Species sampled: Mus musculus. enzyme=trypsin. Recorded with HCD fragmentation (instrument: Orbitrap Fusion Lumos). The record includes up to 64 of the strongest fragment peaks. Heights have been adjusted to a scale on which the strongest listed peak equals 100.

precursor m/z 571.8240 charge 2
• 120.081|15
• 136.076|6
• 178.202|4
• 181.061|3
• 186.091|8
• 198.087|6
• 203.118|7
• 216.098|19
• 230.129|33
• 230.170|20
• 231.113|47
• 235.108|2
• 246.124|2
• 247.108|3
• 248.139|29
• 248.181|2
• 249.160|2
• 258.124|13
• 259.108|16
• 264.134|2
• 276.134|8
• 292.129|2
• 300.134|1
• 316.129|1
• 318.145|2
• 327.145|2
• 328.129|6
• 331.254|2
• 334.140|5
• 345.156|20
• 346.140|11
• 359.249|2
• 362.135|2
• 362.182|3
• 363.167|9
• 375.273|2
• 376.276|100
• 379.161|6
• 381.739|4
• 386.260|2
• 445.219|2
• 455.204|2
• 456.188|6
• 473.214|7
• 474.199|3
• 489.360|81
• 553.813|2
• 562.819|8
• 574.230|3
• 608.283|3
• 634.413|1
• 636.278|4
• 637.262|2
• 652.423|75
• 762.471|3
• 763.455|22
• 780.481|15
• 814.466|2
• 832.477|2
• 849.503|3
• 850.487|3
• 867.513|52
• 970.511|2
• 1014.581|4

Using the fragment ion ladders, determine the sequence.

From precursor m/z 571.8240 and charge 2+, the neutral mass comes to 1141.633 Da.

y series from the C-terminal end, starting value H2O + H+ (19.018):
y1 376.276: +357.258 = K(+229.16)
y2 489.360: +113.084 = L/I
y3 652.423: +163.063 = Y
y4 780.481: +128.058 = Q
y5 867.513: +87.032 = S
y6 1014.581: +147.068 = F
The gap from the last y ion to the whole peptide (MH+) is 128.06, which corresponds to Q

b series (read from the N-terminus; start 1.007, a proton):
b2 276.134: +275.127 = a gap (could be F + Q, in either order)
b3 363.167: +87.033 = S

For the matched peptide, QFSQYIK[+229.1629], the calculated mass is 1141.633 Da. The masses do not tell L from I, so that choice is not read from the ladders.

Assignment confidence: 99%
Ions assigned: 376.276 is y1, 489.360 is y2, 652.423 is y3, 867.513 is y5, 248.139 is a2, 763.455 is y4-NH3, 230.170 is whole tag, 345.156 is b3-H2O, 216.098 is internal SQ, 259.108 is b2-NH3, 780.481 is y4, 120.081 is imm(F), 258.124 is b2-H2O, 346.140 is b3-NH3, 363.167 is b3, 276.134 is b2, 562.819 is precursor-H2O^2, 473.214 is b4-H2O, 198.087 is internal SQ-H2O, 379.161 is internal SQY, 136.076 is imm(Y), 636.278 is b5-H2O, 1014.581 is y6, 762.471 is y4-H2O, 474.199 is b4-NH3, 850.487 is y5-NH3, 849.503 is y5-H2O, 264.134 is internal QY-CO, 359.249 is y1-NH3, 637.262 is b5-NH3, 292.129 is internal QY, 235.108 is internal FS, 634.413 is y3-H2O